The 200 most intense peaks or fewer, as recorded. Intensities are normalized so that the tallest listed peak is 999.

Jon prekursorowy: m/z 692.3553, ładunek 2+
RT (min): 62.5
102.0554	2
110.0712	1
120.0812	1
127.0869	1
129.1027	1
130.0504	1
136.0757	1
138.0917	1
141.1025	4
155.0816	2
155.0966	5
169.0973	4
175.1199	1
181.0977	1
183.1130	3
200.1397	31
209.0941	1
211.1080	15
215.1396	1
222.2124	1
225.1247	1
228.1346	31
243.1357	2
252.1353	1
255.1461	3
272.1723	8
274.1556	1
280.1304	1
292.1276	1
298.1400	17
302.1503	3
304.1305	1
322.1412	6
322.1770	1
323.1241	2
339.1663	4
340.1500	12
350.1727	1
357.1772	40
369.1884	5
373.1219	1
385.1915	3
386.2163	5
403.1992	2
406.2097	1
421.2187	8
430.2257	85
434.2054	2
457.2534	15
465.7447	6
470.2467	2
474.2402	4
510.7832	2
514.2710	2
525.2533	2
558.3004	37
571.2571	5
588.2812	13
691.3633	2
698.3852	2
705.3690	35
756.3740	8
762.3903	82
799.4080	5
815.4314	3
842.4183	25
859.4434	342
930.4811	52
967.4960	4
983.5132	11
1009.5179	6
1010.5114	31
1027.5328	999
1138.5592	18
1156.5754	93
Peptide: NLEPAPGFTANPR
Estimated probability: 99%
Modifications: none; Chemical formula: C61H94N18O19; Precursor mass error: +1.3 ppm; Cleavages seen: 11 of 12; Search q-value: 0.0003; Protein's organism: Mus musculus; Peptide ends: one end was not made by the enzyme
Peak assignments: 175.1199 = y1 +R; 272.1723 = y2 +P; 386.2163 = y3 +N; 457.2534 = y4 +A; 558.3004 = y5 +T; 705.3690 = y6 +F; 762.3903 = y7 +G; 859.4434 = y8 +P; 430.2257 = y8++; 930.4811 = y9 +A; 465.7447 = y9++; 1027.5328 = y10 +P; 514.2710 = y10++; 1156.5754 = y11 +E; 228.1346 = b2 +NL; 357.1772 = b3 +E; 255.1461 = y2-NH3; 369.1884 = y3-NH3; 842.4183 = y8-NH3; 421.2187 = y8-H2O++; 1009.5179 = y10-H2O; 1010.5114 = y10-NH3; 1138.5592 = y11-H2O; 211.1080 = b2-NH3; 339.1663 = b3-H2O; 340.1500 = b3-NH3; 200.1397 = a2; 127.0869 = int(PG-CO); 141.1025 = int(PA-CO); 155.0816 = int(PG); 169.0973 = int(PA); 215.1396 = int(LE-CO); 225.1247 = int(LE-H2O); 243.1357 = int(LE); 280.1304 = int(EPA-H2O); 298.1400 = int(EPA); 302.1503 = int(PGF); 403.1992 = int(PGFT); 434.2054 = int(FTAN); 588.2812 = int(PGFTAN); 102.0554 = Imm-E; 120.0812 = Imm-F

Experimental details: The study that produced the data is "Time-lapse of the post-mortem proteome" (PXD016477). This one is from Mus musculus. This study follows the proteome of the mouse mandible (dentary) through post-mortem time to see which cellular pathways persist or change after death. Dentaries from adult male mice kept at 21 °C after death were collected at 1, 3, 6, 24, 96, 168 and 720 h post-mortem, with three or four dentaries per time point, and compared by label-free spectral counting. Recorded for this sample: strain: CBB6F1; material: mandible (dentary); genotype: wild type; treatment: post-mortem at 21 °C; time: 24 h post-mortem. Digestion protease: trypsin. The experiment used Q Exactive as its mass spectrometer.